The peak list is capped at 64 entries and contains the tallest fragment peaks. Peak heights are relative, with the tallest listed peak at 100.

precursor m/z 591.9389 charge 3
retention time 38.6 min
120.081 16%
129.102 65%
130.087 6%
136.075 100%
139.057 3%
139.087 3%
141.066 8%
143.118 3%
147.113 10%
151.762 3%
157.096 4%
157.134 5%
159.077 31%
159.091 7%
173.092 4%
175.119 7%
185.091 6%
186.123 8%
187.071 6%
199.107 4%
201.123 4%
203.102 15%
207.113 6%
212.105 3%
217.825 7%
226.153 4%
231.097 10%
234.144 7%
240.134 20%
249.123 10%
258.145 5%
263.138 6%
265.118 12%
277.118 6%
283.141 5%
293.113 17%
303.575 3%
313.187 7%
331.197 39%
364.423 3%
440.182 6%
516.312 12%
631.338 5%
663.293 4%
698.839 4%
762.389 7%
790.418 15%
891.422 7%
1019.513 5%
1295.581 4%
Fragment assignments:
147.11,y1
234.14,y2
331.20,y3
516.31,y5
631.34,y6
891.42,y8
1019.51,y9
187.07,b2
129.10,y1-H2O
130.09,y1-NH3
313.19,y3-H2O
157.10,y3-H2O(2+)
159.08,a2
185.09,int. PS
186.12,int. GK
226.15,int. KP
240.13,int. EK-H2O
249.12,int. EF-CO
258.15,int. EK
265.12,int. YE-CO
277.12,int. EF
293.11,int. YE
440.18,int. YEF
120.08,immonium F
136.08,immonium Y
Putative IDs:
  DAYEFEKEMDGKPSK (high, 99%)
Calculated mass: 1772.7927 Da
Mass error: +1.2 ppm
Matched intensity: 74%
Cleavages seen: 8 of 14
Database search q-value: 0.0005
Precursor neutral mass: 1772.795 Da
Order not shown by the fragments: D1-A2, Y3-E6, E8-M9, G11-K12

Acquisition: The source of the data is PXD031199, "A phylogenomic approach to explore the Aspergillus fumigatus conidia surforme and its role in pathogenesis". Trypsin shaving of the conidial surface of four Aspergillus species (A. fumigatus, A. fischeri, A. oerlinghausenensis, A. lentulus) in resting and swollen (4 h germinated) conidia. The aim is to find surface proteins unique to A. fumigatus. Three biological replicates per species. Recorded for this sample: material: conidial surface peptides (trypsin shaving); medium: potato dextrose agar. The protease used was trypsin. Instrument used: Q Exactive HF.